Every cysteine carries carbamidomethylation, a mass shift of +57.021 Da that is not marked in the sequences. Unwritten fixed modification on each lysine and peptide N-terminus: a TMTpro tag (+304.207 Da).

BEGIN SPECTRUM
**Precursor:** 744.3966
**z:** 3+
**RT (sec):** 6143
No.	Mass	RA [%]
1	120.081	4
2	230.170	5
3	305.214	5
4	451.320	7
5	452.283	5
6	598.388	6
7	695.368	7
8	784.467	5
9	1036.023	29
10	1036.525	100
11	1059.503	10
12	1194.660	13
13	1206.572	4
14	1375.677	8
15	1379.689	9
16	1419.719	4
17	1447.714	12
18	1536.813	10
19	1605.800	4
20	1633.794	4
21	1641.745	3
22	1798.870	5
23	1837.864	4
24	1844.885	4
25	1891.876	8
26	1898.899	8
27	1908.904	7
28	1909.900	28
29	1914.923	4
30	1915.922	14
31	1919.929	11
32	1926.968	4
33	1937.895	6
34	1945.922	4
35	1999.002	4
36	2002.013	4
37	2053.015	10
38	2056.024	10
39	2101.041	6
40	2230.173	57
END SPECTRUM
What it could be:
1) FQDNLDFIQWFK + a sodium ion in place of a proton (+21.982 Da) (site open), probability 90%
Measured neutral mass: 2230.168 Da
Ion assignments: [(1447.714, "b9+"), (1059.503, "b6+"), (1536.813, "y9+"), (695.368, "b3+"), (451.320, "y1+"), (598.388, "y2+"), (784.467, "y3+"), (452.283, "b1+"), (305.214, "cleaved tag"), (120.081, "imm(F)"), (1419.719, "a9+"), (1206.572, "b7+"), (1605.800, "a10+"), (1633.794, "b10+")]

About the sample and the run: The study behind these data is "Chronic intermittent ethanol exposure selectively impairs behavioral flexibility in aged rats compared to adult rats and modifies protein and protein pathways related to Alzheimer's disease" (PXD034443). Sampled organism(s): Rattus norvegicus. Conditions of this sample: material: hippocampus; time: aged (70 weeks old at start); tmt mix: ethanol gavage and water gavage rats; fraction: 15. Digestion: trypsin. Mass spectrometer: Q Exactive HF.